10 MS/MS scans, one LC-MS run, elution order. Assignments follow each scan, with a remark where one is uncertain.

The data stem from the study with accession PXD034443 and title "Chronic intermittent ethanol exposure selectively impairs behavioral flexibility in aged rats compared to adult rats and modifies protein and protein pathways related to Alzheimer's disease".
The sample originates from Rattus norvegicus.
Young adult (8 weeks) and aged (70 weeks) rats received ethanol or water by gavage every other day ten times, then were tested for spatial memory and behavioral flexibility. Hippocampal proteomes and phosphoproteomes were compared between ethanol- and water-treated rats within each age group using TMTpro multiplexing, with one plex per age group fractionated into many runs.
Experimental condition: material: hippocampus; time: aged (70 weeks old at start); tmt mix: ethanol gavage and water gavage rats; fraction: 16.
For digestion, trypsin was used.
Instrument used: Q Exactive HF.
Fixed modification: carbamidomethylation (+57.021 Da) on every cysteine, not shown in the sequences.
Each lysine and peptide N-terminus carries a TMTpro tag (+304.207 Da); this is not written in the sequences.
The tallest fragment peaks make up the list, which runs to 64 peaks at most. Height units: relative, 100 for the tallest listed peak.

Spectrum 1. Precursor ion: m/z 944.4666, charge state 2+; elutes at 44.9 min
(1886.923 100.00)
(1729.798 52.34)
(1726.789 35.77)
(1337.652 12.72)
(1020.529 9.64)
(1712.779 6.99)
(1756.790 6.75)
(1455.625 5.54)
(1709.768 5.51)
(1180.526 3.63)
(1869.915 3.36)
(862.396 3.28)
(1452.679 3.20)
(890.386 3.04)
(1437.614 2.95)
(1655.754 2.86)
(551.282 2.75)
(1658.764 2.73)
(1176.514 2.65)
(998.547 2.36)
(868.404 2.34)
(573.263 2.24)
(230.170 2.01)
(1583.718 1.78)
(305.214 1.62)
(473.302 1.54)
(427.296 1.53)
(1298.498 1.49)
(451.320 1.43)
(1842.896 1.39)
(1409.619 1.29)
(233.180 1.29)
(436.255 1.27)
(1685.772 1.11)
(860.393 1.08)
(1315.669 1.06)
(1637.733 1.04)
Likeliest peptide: MDSTEPAYSEK plus a sodium ion in place of a proton (+21.982 Da), site not determined (possible, 40%)
Peaks accounted for:
(1886.923 100.00) n/a
(1729.798 52.34) n/a
(1726.789 35.77) n/a
(1337.652 12.72) y9
(1020.529 9.64) y6
(1712.779 6.99) n/a
(1756.790 6.75) n/a
(1455.625 5.54) n/a
(1709.768 5.51) n/a
(1180.526 3.63) n/a
(1869.915 3.36) n/a
(862.396 3.28) n/a
(1452.679 3.20) y10
(890.386 3.04) n/a
(1437.614 2.95) b10
(1655.754 2.86) n/a
(551.282 2.75) b2
(1658.764 2.73) n/a
(1176.514 2.65) n/a
(998.547 2.36) n/a
(868.404 2.34) b5
(573.263 2.24) n/a
(230.170 2.01) n/a
(1583.718 1.78) n/a
(305.214 1.62) intact tag
(473.302 1.54) n/a
(427.296 1.53) n/a
(1298.498 1.49) n/a
(451.320 1.43) y1
(1842.896 1.39) n/a
(1409.619 1.29) a10
(233.180 1.29) n/a
(436.255 1.27) b1
(1685.772 1.11) n/a
(860.393 1.08) n/a
(1315.669 1.06) n/a
(1637.733 1.04) n/a

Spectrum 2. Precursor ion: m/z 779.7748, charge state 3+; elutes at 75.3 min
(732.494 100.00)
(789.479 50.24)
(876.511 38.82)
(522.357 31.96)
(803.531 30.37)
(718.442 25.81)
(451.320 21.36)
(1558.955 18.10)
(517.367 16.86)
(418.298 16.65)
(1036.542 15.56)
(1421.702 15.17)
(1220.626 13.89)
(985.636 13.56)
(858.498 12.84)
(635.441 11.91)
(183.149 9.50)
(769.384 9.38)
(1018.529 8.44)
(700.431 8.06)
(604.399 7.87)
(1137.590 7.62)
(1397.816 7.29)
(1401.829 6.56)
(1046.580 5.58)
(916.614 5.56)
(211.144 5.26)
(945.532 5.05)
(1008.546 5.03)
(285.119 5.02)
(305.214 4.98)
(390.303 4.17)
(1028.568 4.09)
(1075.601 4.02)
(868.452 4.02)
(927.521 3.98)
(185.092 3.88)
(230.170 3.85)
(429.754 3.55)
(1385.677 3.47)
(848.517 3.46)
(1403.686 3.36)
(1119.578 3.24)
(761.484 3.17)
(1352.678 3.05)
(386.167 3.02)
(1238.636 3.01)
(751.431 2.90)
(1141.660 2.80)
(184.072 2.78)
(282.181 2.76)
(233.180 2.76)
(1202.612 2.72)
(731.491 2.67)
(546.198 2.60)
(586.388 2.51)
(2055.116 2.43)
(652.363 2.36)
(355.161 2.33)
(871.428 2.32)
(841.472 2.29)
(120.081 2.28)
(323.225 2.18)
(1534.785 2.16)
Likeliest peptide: IVSNAS[Dehydrated]STTNCLAPLAK (likely, 70%) / IVSNASS[Dehydrated]TTNCLAPLAK (unlikely, 20%)
Too few site-determining ions to place the modification firmly.
Peaks accounted for for the first candidate:
(732.494 100.00) y4
(789.479 50.24) b5
(876.511 38.82) n/a
(522.357 31.96) y2
(803.531 30.37) y5
(718.442 25.81) b4
(451.320 21.36) y1
(1558.955 18.10) n/a
(517.367 16.86) b2
(418.298 16.65) b1
(1036.542 15.56) n/a
(1421.702 15.17) b11
(1220.626 13.89) n/a
(985.636 13.56) n/a
(858.498 12.84) b6
(635.441 11.91) y3
(183.149 9.50) internal PL-CO
(769.384 9.38) n/a
(1018.529 8.44) n/a
(700.431 8.06) b4-H2O
(604.399 7.87) b3
(1137.590 7.62) n/a
(1397.816 7.29) n/a
(1401.829 6.56) n/a
(1046.580 5.58) b8
(916.614 5.56) y6
(211.144 5.26) internal PL
(945.532 5.05) b7
(1008.546 5.03) n/a
(285.119 5.02) n/a
(305.214 4.98) intact tag
(390.303 4.17) a1
(1028.568 4.09) b8-H2O
(1075.601 4.02) n/a
(868.452 4.02) n/a
(927.521 3.98) b7-H2O
(185.092 3.88) n/a
(230.170 3.85) n/a
(429.754 3.55) n/a
(1385.677 3.47) n/a
(848.517 3.46) n/a
(1403.686 3.36) b11-H2O
(1119.578 3.24) n/a
(761.484 3.17) a5
(1352.678 3.05) n/a
(386.167 3.02) n/a
(1238.636 3.01) n/a
(751.431 2.90) n/a
(1141.660 2.80) n/a
(184.072 2.78) n/a
(282.181 2.76) internal LAP
(233.180 2.76) n/a
(1202.612 2.72) n/a
(731.491 2.67) n/a
(546.198 2.60) n/a
(586.388 2.51) b3-H2O
(2055.116 2.43) n/a
(652.363 2.36) n/a
(355.161 2.33) n/a
(871.428 2.32) n/a
(841.472 2.29) b6-NH3
(120.081 2.28) n/a
(323.225 2.18) n/a
(1534.785 2.16) b12

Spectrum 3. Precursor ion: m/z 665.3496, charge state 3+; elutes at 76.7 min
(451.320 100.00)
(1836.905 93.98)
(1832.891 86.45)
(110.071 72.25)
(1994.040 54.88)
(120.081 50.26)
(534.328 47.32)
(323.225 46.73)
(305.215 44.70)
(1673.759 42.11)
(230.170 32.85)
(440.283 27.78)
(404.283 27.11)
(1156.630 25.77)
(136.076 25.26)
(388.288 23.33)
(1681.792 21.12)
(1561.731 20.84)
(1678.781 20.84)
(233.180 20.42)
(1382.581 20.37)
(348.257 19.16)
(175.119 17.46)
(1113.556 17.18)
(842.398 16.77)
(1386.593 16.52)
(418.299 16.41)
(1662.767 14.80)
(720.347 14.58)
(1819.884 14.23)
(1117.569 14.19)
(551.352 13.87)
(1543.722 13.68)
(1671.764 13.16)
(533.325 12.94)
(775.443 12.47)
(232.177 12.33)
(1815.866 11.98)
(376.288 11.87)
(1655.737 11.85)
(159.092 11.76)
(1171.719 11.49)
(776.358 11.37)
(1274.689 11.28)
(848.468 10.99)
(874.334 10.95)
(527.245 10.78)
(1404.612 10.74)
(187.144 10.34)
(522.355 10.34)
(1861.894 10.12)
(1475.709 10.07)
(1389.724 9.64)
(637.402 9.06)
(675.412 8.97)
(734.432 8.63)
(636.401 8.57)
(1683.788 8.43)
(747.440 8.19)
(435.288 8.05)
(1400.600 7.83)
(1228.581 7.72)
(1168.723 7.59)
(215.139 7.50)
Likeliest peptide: unidentified

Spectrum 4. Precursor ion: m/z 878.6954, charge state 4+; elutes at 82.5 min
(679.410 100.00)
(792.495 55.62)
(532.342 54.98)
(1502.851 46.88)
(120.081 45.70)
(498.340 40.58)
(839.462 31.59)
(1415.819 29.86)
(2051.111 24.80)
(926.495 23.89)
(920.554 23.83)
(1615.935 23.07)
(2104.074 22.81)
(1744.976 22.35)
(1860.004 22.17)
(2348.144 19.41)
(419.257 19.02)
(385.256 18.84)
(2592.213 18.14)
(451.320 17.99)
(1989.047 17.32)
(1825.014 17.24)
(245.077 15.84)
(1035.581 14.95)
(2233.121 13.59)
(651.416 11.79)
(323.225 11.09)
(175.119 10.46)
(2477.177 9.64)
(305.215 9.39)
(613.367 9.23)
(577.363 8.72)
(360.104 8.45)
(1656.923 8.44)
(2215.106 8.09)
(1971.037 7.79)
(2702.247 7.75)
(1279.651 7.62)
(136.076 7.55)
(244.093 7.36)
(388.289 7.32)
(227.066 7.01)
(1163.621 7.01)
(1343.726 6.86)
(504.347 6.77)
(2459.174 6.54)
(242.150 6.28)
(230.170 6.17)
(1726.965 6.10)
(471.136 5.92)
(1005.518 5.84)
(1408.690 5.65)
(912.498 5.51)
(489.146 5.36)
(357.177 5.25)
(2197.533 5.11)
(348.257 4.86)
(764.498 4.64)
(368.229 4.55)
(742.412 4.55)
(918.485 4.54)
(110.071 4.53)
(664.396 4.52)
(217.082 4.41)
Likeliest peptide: NLFLQDEDEDEDELSGKSPEDLPLR (confident, 99%)
Peaks accounted for:
(679.410 100.00) b3
(792.495 55.62) b4
(532.342 54.98) b2
(1502.851 46.88) y11
(120.081 45.70) imm. F
(498.340 40.58) y4
(839.462 31.59) y7
(1415.819 29.86) y10
(2051.111 24.80) n/a
(926.495 23.89) y8
(920.554 23.83) b5
(1615.935 23.07) y12
(2104.074 22.81) y16
(1744.976 22.35) y13
(1860.004 22.17) y14
(2348.144 19.41) y18
(419.257 19.02) b1
(385.256 18.84) y3
(2592.213 18.14) y20
(451.320 17.99) n/a
(1989.047 17.32) y15
(1825.014 17.24) n/a
(245.077 15.84) internal DE
(1035.581 14.95) b6
(2233.121 13.59) y17
(651.416 11.79) a3
(323.225 11.09) n/a
(175.119 10.46) y1
(2477.177 9.64) y19
(305.215 9.39) intact tag
(613.367 9.23) y5
(577.363 8.72) internal SGK
(360.104 8.45) internal DED
(1656.923 8.44) n/a
(2215.106 8.09) y17-H2O
(1971.037 7.79) y15-H2O
(2702.247 7.75) y21-H2O
(1279.651 7.62) b8
(136.076 7.55) n/a
(244.093 7.36) internal QD
(388.289 7.32) n/a
(227.066 7.01) internal DE-H2O
(1163.621 7.01) n/a
(1343.726 6.86) n/a
(504.347 6.77) a2
(2459.174 6.54) y19-H2O
(242.150 6.28) internal LQ
(230.170 6.17) n/a
(1726.965 6.10) y13-H2O
(471.136 5.92) n/a
(1005.518 5.84) n/a
(1408.690 5.65) b9
(912.498 5.51) n/a
(489.146 5.36) internal DEDE
(357.177 5.25) internal LQD
(2197.533 5.11) n/a
(348.257 4.86) n/a
(764.498 4.64) a4
(368.229 4.55) y3-NH3
(742.412 4.55) y6
(918.485 4.54) n/a
(110.071 4.53) n/a
(664.396 4.52) internal SGKS
(217.082 4.41) internal DE-CO

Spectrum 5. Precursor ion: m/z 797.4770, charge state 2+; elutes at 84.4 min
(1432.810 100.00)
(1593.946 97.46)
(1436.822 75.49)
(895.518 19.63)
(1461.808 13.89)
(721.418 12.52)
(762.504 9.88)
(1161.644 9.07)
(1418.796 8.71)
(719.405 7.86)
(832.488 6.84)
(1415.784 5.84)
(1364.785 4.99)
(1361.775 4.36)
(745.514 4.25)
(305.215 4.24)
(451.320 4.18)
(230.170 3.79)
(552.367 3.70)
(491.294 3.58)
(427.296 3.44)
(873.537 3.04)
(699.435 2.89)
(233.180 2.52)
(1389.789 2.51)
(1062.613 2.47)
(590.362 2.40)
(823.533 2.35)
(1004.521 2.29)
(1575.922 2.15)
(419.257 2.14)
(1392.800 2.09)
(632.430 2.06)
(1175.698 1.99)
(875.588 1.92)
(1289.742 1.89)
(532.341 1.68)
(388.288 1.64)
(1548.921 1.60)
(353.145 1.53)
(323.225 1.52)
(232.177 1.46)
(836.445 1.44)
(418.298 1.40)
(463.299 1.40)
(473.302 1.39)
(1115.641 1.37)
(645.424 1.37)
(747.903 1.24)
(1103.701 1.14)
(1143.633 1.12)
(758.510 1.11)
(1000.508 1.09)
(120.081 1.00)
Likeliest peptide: NILIDFTK plus a sodium ion in place of a proton (+21.982 Da), site not determined (possible, 40%)
Peaks accounted for:
(1432.810 100.00) n/a
(1593.946 97.46) p
(1436.822 75.49) n/a
(895.518 19.63) b5
(1461.808 13.89) n/a
(721.418 12.52) n/a
(762.504 9.88) n/a
(1161.644 9.07) n/a
(1418.796 8.71) n/a
(719.405 7.86) n/a
(832.488 6.84) n/a
(1415.784 5.84) n/a
(1364.785 4.99) n/a
(1361.775 4.36) n/a
(745.514 4.25) n/a
(305.215 4.24) intact tag
(451.320 4.18) y1
(230.170 3.79) n/a
(552.367 3.70) y2
(491.294 3.58) n/a
(427.296 3.44) n/a
(873.537 3.04) n/a
(699.435 2.89) y3
(233.180 2.52) n/a
(1389.789 2.51) n/a
(1062.613 2.47) y6
(590.362 2.40) n/a
(823.533 2.35) n/a
(1004.521 2.29) n/a
(1575.922 2.15) n/a
(419.257 2.14) b1
(1392.800 2.09) n/a
(632.430 2.06) n/a
(1175.698 1.99) y7
(875.588 1.92) n/a
(1289.742 1.89) n/a
(532.341 1.68) b2
(388.288 1.64) n/a
(1548.921 1.60) n/a
(353.145 1.53) n/a
(323.225 1.52) n/a
(232.177 1.46) n/a
(836.445 1.44) y4
(418.298 1.40) n/a
(463.299 1.40) n/a
(473.302 1.39) n/a
(1115.641 1.37) a7
(645.424 1.37) b3
(747.903 1.24) n/a
(1103.701 1.14) n/a
(1143.633 1.12) b7
(758.510 1.11) b4
(1000.508 1.09) n/a
(120.081 1.00) imm. F

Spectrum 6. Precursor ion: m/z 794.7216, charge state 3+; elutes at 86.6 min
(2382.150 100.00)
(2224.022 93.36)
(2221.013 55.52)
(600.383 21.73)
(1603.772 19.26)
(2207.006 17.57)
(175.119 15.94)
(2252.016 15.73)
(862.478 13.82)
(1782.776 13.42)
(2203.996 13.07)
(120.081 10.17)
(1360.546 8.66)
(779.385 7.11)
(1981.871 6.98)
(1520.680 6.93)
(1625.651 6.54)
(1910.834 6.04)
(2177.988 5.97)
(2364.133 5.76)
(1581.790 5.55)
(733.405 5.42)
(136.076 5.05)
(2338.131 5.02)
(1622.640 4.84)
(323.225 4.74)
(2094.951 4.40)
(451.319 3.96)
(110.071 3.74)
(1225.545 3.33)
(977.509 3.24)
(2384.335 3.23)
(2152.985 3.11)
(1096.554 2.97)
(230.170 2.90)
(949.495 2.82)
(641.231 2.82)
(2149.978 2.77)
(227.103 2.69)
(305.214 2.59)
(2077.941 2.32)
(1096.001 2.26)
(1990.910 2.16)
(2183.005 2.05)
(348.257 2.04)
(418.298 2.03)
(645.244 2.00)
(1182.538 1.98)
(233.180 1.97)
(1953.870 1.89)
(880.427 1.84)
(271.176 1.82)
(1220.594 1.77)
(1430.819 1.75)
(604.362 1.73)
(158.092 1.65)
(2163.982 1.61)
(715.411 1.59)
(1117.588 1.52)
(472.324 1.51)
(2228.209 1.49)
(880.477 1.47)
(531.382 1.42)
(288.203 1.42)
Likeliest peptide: no reliable match

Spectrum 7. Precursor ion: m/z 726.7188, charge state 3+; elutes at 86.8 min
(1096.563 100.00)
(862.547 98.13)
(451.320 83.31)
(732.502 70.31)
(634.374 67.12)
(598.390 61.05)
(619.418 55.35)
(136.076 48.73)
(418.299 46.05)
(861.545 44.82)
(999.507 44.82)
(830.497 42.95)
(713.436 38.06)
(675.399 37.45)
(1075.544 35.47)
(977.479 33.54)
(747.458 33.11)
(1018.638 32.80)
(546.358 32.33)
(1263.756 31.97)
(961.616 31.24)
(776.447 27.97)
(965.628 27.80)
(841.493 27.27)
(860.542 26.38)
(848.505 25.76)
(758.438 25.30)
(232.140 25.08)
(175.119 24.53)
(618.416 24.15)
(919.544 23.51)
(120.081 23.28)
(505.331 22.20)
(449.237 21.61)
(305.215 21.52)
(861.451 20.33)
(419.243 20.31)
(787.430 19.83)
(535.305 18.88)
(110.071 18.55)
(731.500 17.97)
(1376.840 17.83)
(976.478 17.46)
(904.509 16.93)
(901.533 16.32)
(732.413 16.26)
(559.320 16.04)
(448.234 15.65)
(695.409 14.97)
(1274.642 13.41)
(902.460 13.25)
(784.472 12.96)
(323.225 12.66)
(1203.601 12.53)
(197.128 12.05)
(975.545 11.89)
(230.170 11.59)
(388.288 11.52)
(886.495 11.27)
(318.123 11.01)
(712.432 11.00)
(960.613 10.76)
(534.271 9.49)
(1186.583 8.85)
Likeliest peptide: LQQ[Deamidated]TQAQVDEVVDIMR (probable, 95%)
Peaks accounted for:
(1096.563 100.00) n/a
(862.547 98.13) n/a
(451.320 83.31) n/a
(732.502 70.31) n/a
(634.374 67.12) n/a
(598.390 61.05) n/a
(619.418 55.35) n/a
(136.076 48.73) n/a
(418.299 46.05) b1
(861.545 44.82) n/a
(999.507 44.82) n/a
(830.497 42.95) n/a
(713.436 38.06) n/a
(675.399 37.45) b3
(1075.544 35.47) y9
(977.479 33.54) n/a
(747.458 33.11) n/a
(1018.638 32.80) n/a
(546.358 32.33) b2
(1263.756 31.97) n/a
(961.616 31.24) n/a
(776.447 27.97) b4
(965.628 27.80) n/a
(841.493 27.27) n/a
(860.542 26.38) n/a
(848.505 25.76) n/a
(758.438 25.30) b4-H2O
(232.140 25.08) n/a
(175.119 24.53) y1
(618.416 24.15) n/a
(919.544 23.51) n/a
(120.081 23.28) n/a
(505.331 22.20) n/a
(449.237 21.61) n/a
(305.215 21.52) intact tag
(861.451 20.33) y7
(419.243 20.31) y3
(787.430 19.83) n/a
(535.305 18.88) n/a
(110.071 18.55) n/a
(731.500 17.97) n/a
(1376.840 17.83) n/a
(976.478 17.46) y8
(904.509 16.93) b5
(901.533 16.32) n/a
(732.413 16.26) y6
(559.320 16.04) n/a
(448.234 15.65) n/a
(695.409 14.97) n/a
(1274.642 13.41) y11
(902.460 13.25) n/a
(784.472 12.96) n/a
(323.225 12.66) n/a
(1203.601 12.53) y10
(197.128 12.05) n/a
(975.545 11.89) b6
(230.170 11.59) n/a
(388.288 11.52) n/a
(886.495 11.27) b5-H2O
(318.123 11.01) n/a
(712.432 11.00) n/a
(960.613 10.76) n/a
(534.271 9.49) y4
(1186.583 8.85) y10-NH3

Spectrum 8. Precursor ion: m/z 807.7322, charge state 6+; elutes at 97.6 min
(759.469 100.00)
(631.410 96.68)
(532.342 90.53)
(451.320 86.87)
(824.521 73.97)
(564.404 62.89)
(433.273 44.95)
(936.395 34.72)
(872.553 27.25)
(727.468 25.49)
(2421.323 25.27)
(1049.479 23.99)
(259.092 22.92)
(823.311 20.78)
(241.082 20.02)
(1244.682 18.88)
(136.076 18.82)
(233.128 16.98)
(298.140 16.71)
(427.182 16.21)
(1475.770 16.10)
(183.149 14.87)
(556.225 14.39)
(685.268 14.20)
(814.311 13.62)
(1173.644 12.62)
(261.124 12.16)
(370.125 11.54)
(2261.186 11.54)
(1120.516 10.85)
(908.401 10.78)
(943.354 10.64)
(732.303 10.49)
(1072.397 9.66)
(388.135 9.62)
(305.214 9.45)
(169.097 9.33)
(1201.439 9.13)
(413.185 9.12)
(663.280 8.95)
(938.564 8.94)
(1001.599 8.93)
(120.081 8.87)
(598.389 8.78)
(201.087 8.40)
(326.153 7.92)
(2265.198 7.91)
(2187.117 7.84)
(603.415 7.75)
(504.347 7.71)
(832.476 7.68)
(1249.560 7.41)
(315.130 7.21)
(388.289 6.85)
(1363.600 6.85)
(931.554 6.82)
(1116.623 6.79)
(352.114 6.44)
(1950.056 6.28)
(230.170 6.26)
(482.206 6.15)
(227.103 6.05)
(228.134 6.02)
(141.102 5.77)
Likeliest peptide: QVVQLEN[Deamidated]GAPAEEEEEEEEPIPPMSSYCLLAENPYIK (probable, 90%)
Peaks accounted for:
(759.469 100.00) b4
(631.410 96.68) b3
(532.342 90.53) b2
(451.320 86.87) y1
(824.521 73.97) y4
(564.404 62.89) y2
(433.273 44.95) b1
(936.395 34.72) n/a
(872.553 27.25) b5
(727.468 25.49) y3
(2421.323 25.27) n/a
(1049.479 23.99) n/a
(259.092 22.92) internal EE
(823.311 20.78) n/a
(241.082 20.02) internal EE-H2O
(1244.682 18.88) b9
(136.076 18.82) imm. Y
(233.128 16.98) internal PY-CO
(298.140 16.71) internal PAE
(427.182 16.21) internal PAEE
(1475.770 16.10) n/a
(183.149 14.87) n/a
(556.225 14.39) internal PAEEE
(685.268 14.20) internal PAEEEE
(814.311 13.62) n/a
(1173.644 12.62) b8
(261.124 12.16) internal PY
(370.125 11.54) internal EEE-H2O
(2261.186 11.54) n/a
(1120.516 10.85) n/a
(908.401 10.78) n/a
(943.354 10.64) n/a
(732.303 10.49) n/a
(1072.397 9.66) n/a
(388.135 9.62) internal EEE
(305.214 9.45) intact tag
(169.097 9.33) internal AP
(1201.439 9.13) n/a
(413.185 9.12) internal PPMS
(663.280 8.95) internal PPMSSY
(938.564 8.94) y5
(1001.599 8.93) b6
(120.081 8.87) n/a
(598.389 8.78) n/a
(201.087 8.40) internal AE
(326.153 7.92) internal PPM
(2265.198 7.91) n/a
(2187.117 7.84) y16
(603.415 7.75) a3
(504.347 7.71) a2
(832.476 7.68) n/a
(1249.560 7.41) n/a
(315.130 7.21) internal AEN
(388.289 6.85) n/a
(1363.600 6.85) n/a
(931.554 6.82) n/a
(1116.623 6.79) b7
(352.114 6.44) n/a
(1950.056 6.28) n/a
(230.170 6.26) n/a
(482.206 6.15) n/a
(227.103 6.05) internal EP
(228.134 6.02) internal VQ
(141.102 5.77) internal AP-CO

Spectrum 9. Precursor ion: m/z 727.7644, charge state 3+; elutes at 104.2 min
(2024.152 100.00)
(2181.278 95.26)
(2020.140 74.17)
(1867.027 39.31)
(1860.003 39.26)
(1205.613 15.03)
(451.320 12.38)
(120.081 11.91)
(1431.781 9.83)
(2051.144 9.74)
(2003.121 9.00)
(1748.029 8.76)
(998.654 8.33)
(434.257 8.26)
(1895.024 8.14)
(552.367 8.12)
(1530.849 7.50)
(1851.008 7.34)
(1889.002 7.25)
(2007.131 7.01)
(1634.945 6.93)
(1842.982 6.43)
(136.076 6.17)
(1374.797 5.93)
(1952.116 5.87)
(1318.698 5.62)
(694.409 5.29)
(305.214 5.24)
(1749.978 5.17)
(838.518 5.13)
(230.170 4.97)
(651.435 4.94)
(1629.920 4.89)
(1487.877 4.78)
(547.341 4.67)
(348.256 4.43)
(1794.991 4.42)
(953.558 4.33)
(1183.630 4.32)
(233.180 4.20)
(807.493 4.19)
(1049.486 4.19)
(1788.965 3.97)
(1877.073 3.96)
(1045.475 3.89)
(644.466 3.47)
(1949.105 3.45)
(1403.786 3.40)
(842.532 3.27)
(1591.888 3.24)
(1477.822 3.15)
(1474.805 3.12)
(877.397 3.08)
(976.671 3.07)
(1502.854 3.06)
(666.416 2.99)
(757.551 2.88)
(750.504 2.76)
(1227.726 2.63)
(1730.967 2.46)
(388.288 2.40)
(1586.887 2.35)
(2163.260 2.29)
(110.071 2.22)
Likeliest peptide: EIFLFNDLLVVTK, carrying a sodium ion in place of a proton (+21.982 Da) at an undetermined site (probable, 90%)
Peaks accounted for:
(2024.152 100.00) n/a
(2181.278 95.26) p
(2020.140 74.17) n/a
(1867.027 39.31) n/a
(1860.003 39.26) n/a
(1205.613 15.03) b7
(451.320 12.38) y1
(120.081 11.91) imm. F
(1431.781 9.83) b9
(2051.144 9.74) n/a
(2003.121 9.00) n/a
(1748.029 8.76) y12
(998.654 8.33) n/a
(434.257 8.26) b1
(1895.024 8.14) n/a
(552.367 8.12) y2
(1530.849 7.50) b10
(1851.008 7.34) n/a
(1889.002 7.25) n/a
(2007.131 7.01) n/a
(1634.945 6.93) y11
(1842.982 6.43) n/a
(136.076 6.17) n/a
(1374.797 5.93) y9
(1952.116 5.87) n/a
(1318.698 5.62) b8
(694.409 5.29) b3
(305.214 5.24) intact tag
(1749.978 5.17) n/a
(838.518 5.13) n/a
(230.170 4.97) n/a
(651.435 4.94) y3
(1629.920 4.89) b11
(1487.877 4.78) y10
(547.341 4.67) b2
(348.256 4.43) n/a
(1794.991 4.42) n/a
(953.558 4.33) n/a
(1183.630 4.32) n/a
(233.180 4.20) n/a
(807.493 4.19) b4
(1049.486 4.19) n/a
(1788.965 3.97) n/a
(1877.073 3.96) n/a
(1045.475 3.89) n/a
(644.466 3.47) n/a
(1949.105 3.45) n/a
(1403.786 3.40) a9
(842.532 3.27) n/a
(1591.888 3.24) n/a
(1477.822 3.15) n/a
(1474.805 3.12) n/a
(877.397 3.08) n/a
(976.671 3.07) y6
(1502.854 3.06) a10
(666.416 2.99) a3
(757.551 2.88) n/a
(750.504 2.76) y4
(1227.726 2.63) y8
(1730.967 2.46) b12
(388.288 2.40) n/a
(1586.887 2.35) n/a
(2163.260 2.29) n/a
(110.071 2.22) n/a

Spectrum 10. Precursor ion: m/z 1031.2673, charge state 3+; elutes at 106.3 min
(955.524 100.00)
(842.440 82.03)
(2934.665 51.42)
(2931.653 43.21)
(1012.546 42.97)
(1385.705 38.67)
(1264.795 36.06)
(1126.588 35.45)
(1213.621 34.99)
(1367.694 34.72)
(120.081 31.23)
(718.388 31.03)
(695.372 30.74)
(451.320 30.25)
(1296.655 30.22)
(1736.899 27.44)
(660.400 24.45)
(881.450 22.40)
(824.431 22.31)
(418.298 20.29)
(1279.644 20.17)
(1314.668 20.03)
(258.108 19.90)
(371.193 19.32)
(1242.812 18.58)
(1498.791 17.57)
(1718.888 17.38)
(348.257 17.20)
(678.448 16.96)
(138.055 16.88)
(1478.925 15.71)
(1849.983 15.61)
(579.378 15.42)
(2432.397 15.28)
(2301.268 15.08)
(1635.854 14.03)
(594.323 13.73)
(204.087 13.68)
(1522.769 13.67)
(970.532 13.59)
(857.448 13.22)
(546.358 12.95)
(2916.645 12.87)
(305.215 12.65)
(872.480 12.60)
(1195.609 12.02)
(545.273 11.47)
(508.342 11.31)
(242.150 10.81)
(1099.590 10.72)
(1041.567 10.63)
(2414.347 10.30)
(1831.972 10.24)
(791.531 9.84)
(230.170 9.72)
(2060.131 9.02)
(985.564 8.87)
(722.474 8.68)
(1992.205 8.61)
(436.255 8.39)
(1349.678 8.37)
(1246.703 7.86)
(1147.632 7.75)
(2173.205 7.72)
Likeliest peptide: LQNPDLDSEALLTLPLLQLVQK with a sodium ion in place of a proton (+21.982 Da) (unlocalised) (probable, 90%)
Peaks accounted for:
(955.524 100.00) n/a
(842.440 82.03) n/a
(2934.665 51.42) n/a
(2931.653 43.21) n/a
(1012.546 42.97) n/a
(1385.705 38.67) n/a
(1264.795 36.06) n/a
(1126.588 35.45) n/a
(1213.621 34.99) n/a
(1367.694 34.72) n/a
(120.081 31.23) n/a
(718.388 31.03) n/a
(695.372 30.74) n/a
(451.320 30.25) y1
(1296.655 30.22) n/a
(1736.899 27.44) b13
(660.400 24.45) b3
(881.450 22.40) n/a
(824.431 22.31) n/a
(418.298 20.29) b1
(1279.644 20.17) n/a
(1314.668 20.03) n/a
(258.108 19.90) n/a
(371.193 19.32) n/a
(1242.812 18.58) y8
(1498.791 17.57) n/a
(1718.888 17.38) b13-H2O
(348.257 17.20) n/a
(678.448 16.96) y3
(138.055 16.88) n/a
(1478.925 15.71) n/a
(1849.983 15.61) b14
(579.378 15.42) y2
(2432.397 15.28) y19
(2301.268 15.08) b18
(1635.854 14.03) b12
(594.323 13.73) n/a
(204.087 13.68) n/a
(1522.769 13.67) b11
(970.532 13.59) n/a
(857.448 13.22) n/a
(546.358 12.95) b2
(2916.645 12.87) n/a
(305.215 12.65) intact tag
(872.480 12.60) b5
(1195.609 12.02) n/a
(545.273 11.47) n/a
(508.342 11.31) n/a
(242.150 10.81) n/a
(1099.590 10.72) n/a
(1041.567 10.63) n/a
(2414.347 10.30) b19
(1831.972 10.24) b14-H2O
(791.531 9.84) y4
(230.170 9.72) n/a
(2060.131 9.02) b16
(985.564 8.87) b6
(722.474 8.68) n/a
(1992.205 8.61) y15
(436.255 8.39) n/a
(1349.678 8.37) n/a
(1246.703 7.86) n/a
(1147.632 7.75) n/a
(2173.205 7.72) b17